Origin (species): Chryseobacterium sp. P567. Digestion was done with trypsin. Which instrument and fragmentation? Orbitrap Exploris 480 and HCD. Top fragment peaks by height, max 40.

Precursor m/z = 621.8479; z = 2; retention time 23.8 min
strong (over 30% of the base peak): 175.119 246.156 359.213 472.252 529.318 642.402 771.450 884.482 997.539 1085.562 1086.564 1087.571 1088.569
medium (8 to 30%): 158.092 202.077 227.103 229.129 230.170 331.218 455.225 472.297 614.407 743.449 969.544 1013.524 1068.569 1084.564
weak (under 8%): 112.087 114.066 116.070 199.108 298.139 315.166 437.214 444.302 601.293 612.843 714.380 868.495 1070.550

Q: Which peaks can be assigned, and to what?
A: y1 = 175.119 | y2 = 246.156 | y4 = 472.252 | y5 = 601.293 | y6 = 714.380 | y8 = 884.482 | b1 = 359.213 | b2 = 472.297 | b3 = 529.318 | b4 = 642.402 | b5 = 771.450 | b6 = 868.495 | b7 = 997.539 | b8 = 1068.569 | y1-NH3 = 158.092 | y2-NH3 = 229.129 | y4-NH3 = 455.225 | a1 = 331.218 | a2 = 444.302 | a4 = 614.407 | a5 = 743.449 | a7 = 969.544 | precursor-H2O(2+) = 612.843 | int(EP-CO) = 199.108 | int(EP) = 227.103 | int(PEA) = 298.139 | R-NH3 immonium = 112.087 | cleaved tag = 230.170

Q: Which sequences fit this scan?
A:
  [TMT6plex]-ELGLEPEAR - confident

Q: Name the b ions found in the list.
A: b1, b2, b3, b4, b5, b6, b7 and b8.

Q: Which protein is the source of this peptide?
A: acetyl-CoA C-acyltransferase (EU348_21945, A0A411DTI6, Chryseobacterium indologenes), residues 266 to 274 (not unique: other genes encoding it, 3).

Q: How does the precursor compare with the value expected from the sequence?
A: The calculated value is m/z 621.8482, and the resulting error is -0.5 ppm.

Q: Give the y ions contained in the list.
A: y1, y2, y4, y5, y6 and y8.